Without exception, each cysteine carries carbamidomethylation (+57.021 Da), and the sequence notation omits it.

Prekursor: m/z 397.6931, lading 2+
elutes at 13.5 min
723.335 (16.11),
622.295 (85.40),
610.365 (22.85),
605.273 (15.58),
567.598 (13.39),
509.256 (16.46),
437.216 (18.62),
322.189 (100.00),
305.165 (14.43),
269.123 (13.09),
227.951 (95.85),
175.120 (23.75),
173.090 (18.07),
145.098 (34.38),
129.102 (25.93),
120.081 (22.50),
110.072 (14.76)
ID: ATNADFR, 0.99
Mods: none | Elemental formula: C33H51N11O12 | Precursor error: -0.3 ppm | Matched intensity: 66% | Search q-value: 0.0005 | From protein: Endonuclease (Endog, A0AAX6PDC5) | Residues: 129-135
Assignments: [(175.12, "y1 +R"), (322.19, "y2 +F"), (437.22, "y3 +D"), (622.30, "y5 +NA"), (723.34, "y6 +T"), (173.09, "b2 +AT"), (305.17, "y2-NH3"), (605.27, "y5-NH3"), (269.12, "b3-H2O"), (145.10, "a2"), (120.08, "immonium F")]

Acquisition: The study covers Mus musculus and Heterocephalus glaber. Sample conditions: extract: in-gel tryptic digest. The peptides result from digestion with trypsin. Instrument: Orbitrap Exploris 480; fragmentation: HCD.